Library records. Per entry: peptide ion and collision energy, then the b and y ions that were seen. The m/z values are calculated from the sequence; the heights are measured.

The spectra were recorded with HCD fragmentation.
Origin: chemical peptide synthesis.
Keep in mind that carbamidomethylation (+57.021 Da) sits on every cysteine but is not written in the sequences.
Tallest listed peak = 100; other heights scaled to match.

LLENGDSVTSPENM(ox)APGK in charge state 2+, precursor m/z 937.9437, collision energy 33
(147.113 : 16)(y1) (204.134 : 13)(y2) (227.175 : 49)(b2) (301.187 : 100)(y3) (356.218 : 8)(b3) (372.224 : 22)(y4) (470.261 : 29)(b4) (519.260 : 13)(y5) (633.302 : 13)(y6) (859.398 : 76)(y8)
(946.430 : 41)(y9) (1047.478 : 60)(y10) (1146.546 : 14)(y11) (1405.626 : 14)(y14)

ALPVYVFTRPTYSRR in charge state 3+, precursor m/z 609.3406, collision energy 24
(175.119 : 6)(y1) (185.128 : 17)(b2) (282.181 : 5)(b3) (381.250 : 3)(b4) (468.262 : 2)(y7^2+) (518.786 : 4)(y8^2+) (544.313 : 2)(b5) (592.320 : 18)(y9^2+) (641.854 : 22)(y10^2+) (643.381 : 1)(b6)
(723.386 : 61)(y11^2+) (772.920 : 17)(y12^2+) (779.416 : 3)(y6) (821.447 : 100)(y13^2+)

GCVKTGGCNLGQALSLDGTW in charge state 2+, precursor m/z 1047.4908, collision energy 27
(205.097 : 10)(y1) (218.059 : 2)(b2) (306.145 : 9)(y2) (317.128 : 6)(b3) (363.166 : 2)(y3) (445.223 : 2)(b4) (478.193 : 5)(y4) (546.270 : 4)(b5) (591.277 : 8)(y5) (603.292 : 2)(b6)
(616.779 : 1)(b12^2+) (652.298 : 7)(b13^2+) (678.309 : 20)(y6) (708.840 : 2)(b14^2+) (752.356 : 5)(b15^2+) (791.393 : 6)(y7) (820.344 : 5)(b8) (862.430 : 8)(y8) (866.411 : 8)(b17^2+) (894.922 : 2)(b18^2+)
(934.387 : 5)(b9) (945.446 : 10)(b19^2+) (1047.510 : 100)(y10) (1104.492 : 5)(b11) (1160.595 : 2)(y11) (1232.551 : 14)(b12) (1303.588 : 11)(b13) (1416.672 : 22)(b14) (1503.704 : 5)(b15) (1616.788 : 3)(b16)

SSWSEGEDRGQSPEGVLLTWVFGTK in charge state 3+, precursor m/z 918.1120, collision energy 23
(147.113 : 18)(y1) (305.182 : 22)(y3) (361.151 : 19)(b3) (448.183 : 9)(b4) (452.250 : 39)(y4) (551.319 : 22)(y5) (577.225 : 8)(b5) (653.768 : 28)(b12^2+) (723.903 : 97)(y13^2+) (737.398 : 53)(y6)
(766.816 : 27)(b14^2+) (767.419 : 40)(y14^2+) (795.327 : 39)(b15^2+) (838.446 : 93)(y7) (844.861 : 82)(b16^2+) (901.403 : 82)(b17^2+) (951.530 : 100)(y8) (957.945 : 33)(b18^2+) (995.523 : 30)(y18^2+) (1064.614 : 89)(y9)
(1088.555 : 63)(y20^2+) (1153.077 : 34)(y21^2+) (1219.497 : 25)(b11) (1220.704 : 24)(y11) (1306.529 : 42)(b12) (1446.799 : 18)(y13)

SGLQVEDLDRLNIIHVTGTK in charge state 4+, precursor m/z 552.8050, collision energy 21
(145.061 : 7)(b2) (147.113 : 1)(y1) (258.145 : 22)(b3) (321.682 : 2)(y6^2+) (378.224 : 1)(y7^2+) (386.203 : 12)(b4) (406.230 : 1)(y4) (417.923 : 1)(y11^3+) (456.265 : 1)(y12^3+) (485.272 : 6)(b5)
(491.788 : 1)(y9^2+) (493.960 : 5)(y13^3+) (505.298 : 3)(y5) (532.302 : 6)(y14^3+) (568.641 : 1)(b15^3+) (575.316 : 40)(y15^3+) (601.664 : 1)(b16^3+) (608.339 : 100)(y16^3+) (613.822 : 1)(b11^2+) (614.314 : 1)(b6)
(626.380 : 1)(y11^2+) (642.357 : 6)(y6) (651.025 : 83)(y17^3+) (670.844 : 2)(b12^2+) (683.894 : 1)(y12^2+) (688.720 : 17)(y18^3+) (707.727 : 9)(y19^3+) (727.386 : 2)(b13^2+) (729.341 : 1)(b7) (740.436 : 1)(y13^2+)
(755.441 : 1)(y7) (783.928 : 1)(b14^2+) (797.949 : 3)(y14^2+) (862.471 : 6)(y15^2+) (912.005 : 2)(y16^2+) (982.568 : 1)(y9)

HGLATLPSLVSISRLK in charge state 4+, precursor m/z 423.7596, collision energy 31
(147.113 : 62)(y1) (195.088 : 9)(b2) (252.169 : 9)(y4^2+) (260.197 : 13)(y2) (308.172 : 30)(b3) (367.233 : 51)(y10^3+) (379.209 : 33)(b4) (458.303 : 7)(y8^2+) (480.257 : 68)(b5) (501.819 : 34)(y9^2+)
(503.330 : 32)(y4) (550.345 : 74)(y10^2+) (593.341 : 37)(b6) (616.414 : 10)(y5) (703.446 : 100)(y6) (802.515 : 45)(y7) (915.599 : 13)(y8) (1002.631 : 27)(y9)